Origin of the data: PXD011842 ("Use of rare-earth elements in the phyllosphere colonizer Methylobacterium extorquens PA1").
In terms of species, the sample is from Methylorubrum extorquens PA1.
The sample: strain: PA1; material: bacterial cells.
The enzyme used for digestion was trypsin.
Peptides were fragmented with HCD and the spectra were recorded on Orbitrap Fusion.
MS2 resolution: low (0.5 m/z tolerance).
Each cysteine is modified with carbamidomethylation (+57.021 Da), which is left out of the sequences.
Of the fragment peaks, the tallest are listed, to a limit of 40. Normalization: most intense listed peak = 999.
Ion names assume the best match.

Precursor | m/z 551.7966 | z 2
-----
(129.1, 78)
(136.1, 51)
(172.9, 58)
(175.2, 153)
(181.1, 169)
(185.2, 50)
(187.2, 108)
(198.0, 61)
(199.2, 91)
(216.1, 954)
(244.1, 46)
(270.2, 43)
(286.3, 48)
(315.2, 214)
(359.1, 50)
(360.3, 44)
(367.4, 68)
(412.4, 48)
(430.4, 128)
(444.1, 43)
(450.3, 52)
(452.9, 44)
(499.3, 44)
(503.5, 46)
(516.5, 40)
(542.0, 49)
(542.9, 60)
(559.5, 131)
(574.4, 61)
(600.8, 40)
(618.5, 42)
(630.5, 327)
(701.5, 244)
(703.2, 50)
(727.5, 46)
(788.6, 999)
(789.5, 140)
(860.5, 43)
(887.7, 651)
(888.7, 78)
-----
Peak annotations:
175.2 y1
430.4 y4
559.5 y5
630.5 y6
701.5 y7
788.6 y8
887.7 y9
216.1 b2
315.2 b3
270.2 y2-18
412.4 y4-18
199.2 b2-17
727.5 b8-17
542.9 prec-18(2+)
789.5 y8+i
888.7 y9+i
Leading candidate: SQVSAAEAALR [0.99]
Formula: C45H79N15O17
Theoretical neutral mass: 1101.5778 Da
Precursor error: +0.7 ppm
Matched intensity: 76%
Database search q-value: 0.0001
Measured neutral mass: 1101.579 Da
Order not fixed by the main ion series: S1-Q2, A8-L10